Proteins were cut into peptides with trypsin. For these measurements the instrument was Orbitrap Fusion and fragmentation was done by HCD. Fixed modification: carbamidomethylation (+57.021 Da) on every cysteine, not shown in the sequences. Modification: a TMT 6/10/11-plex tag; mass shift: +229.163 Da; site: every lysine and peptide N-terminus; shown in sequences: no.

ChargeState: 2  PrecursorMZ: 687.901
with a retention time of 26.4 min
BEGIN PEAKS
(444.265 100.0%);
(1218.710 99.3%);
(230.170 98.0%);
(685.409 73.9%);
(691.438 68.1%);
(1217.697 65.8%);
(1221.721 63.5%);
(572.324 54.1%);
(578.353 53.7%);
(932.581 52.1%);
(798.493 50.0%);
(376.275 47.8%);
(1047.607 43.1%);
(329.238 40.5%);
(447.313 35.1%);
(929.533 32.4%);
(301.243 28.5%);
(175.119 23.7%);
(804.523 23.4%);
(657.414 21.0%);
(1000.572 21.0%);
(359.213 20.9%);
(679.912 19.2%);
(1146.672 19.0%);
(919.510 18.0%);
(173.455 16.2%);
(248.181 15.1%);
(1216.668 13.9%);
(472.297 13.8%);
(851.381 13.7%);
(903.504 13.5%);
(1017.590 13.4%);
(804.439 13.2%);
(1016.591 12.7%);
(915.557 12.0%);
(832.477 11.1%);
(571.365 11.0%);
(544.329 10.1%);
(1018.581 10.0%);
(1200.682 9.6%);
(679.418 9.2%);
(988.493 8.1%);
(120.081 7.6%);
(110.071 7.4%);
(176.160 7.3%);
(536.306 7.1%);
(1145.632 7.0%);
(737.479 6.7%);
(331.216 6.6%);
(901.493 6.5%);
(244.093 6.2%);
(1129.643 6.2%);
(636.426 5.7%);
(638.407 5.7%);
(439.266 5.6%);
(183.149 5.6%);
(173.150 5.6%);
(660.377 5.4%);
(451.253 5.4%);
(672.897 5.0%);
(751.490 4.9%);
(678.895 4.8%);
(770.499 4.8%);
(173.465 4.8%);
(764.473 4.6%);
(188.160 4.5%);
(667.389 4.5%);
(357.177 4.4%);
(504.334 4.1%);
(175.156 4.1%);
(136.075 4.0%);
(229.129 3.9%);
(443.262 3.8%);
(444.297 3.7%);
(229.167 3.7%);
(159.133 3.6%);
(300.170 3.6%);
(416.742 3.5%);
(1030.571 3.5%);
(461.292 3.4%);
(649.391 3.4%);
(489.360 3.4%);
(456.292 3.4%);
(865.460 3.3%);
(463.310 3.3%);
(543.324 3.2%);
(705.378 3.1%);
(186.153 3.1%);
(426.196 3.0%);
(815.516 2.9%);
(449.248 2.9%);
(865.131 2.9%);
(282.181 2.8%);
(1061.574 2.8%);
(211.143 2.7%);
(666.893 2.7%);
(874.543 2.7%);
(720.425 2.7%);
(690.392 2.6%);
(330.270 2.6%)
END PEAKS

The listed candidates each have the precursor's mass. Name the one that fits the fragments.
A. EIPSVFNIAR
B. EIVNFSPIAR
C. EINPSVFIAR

The answer is EIVNFSPIAR, option B.

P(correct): 0.99
Peak identities: 175.12: y(1)+, 456.29: y(4)+, 543.32: y(5)+, 690.39: y(6)+, 804.44: y(7)+, 903.50: y(8)+, 1016.59: y(9)+, 359.21: b(1)+, 472.30: b(2)+, 571.37: b(3)+, 685.41: b(4)+, 832.48: b(5)+, 919.51: b(6)+, 1129.64: b(8)+, 1200.68: b(9)+, 229.13: y(2)-NH3+, 439.27: y(4)-NH3+, 901.49: b(6)-H2O+, 331.22: a(1)+, 444.30: a(2)+, 657.41: a(4)+, 678.90: precursor-H2O++, 120.08: imm F, 230.17: tag ion, 1017.59: y(9)+ iso1